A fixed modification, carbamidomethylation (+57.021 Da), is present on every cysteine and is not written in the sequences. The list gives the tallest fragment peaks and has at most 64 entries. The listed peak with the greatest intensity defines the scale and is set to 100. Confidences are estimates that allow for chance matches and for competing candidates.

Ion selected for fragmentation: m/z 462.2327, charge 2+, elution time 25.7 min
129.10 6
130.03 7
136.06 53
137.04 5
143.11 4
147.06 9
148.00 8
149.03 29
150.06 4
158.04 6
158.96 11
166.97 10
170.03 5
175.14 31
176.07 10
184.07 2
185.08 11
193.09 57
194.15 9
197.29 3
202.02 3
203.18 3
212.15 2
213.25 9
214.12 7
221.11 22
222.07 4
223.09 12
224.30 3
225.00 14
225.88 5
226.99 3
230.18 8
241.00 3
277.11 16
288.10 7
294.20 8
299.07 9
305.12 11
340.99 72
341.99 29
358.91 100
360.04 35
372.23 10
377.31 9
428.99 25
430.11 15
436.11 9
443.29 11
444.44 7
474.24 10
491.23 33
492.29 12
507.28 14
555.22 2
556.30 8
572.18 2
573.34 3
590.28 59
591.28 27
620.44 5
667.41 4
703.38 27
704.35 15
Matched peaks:
y(1) +R	175.14
y(3) +SD	377.31
y(4) +N	491.23
y(5) +V	590.28
y(6) +I	703.38
b(2) +GY	221.11
y(1)-NH3	158.04
y(4)-NH3	474.24
y(5)-NH3	573.34
b(2)-H2O	203.18
a(2)	193.09
imm. Y	136.06
y(4) iso1	492.29
y(5) iso1	591.28
y(6) iso1	704.35
Shortlist:
1. GYIVNSDR [99%]
Mods: none; Chemical formula: C39H62N12O14; Calculated mass: 922.4508 Da; Mass error: +0.0 ppm; Share of listed intensity explained: 38%; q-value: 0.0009; Source protein: PgPepO oligopeptidase Metallo peptidase MEROPS family M13 (MSMEI_0227, I7FCS2); Species: Mycolicibacterium smegmatis; Stretches of unproven order: G1-Y2, S6-D7

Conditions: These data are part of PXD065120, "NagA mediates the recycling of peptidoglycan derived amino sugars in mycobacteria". Organism of origin: Mycolicibacterium smegmatis. Sample details: material: whole cells; medium: Middlebrook 7H9; time: mid-exponential phase (OD600 0.8); genotype: nagA deletion mutant. Digest: trypsin. The data come from Orbitrap Fusion. Expect fragment mass errors of up to 0.5 m/z.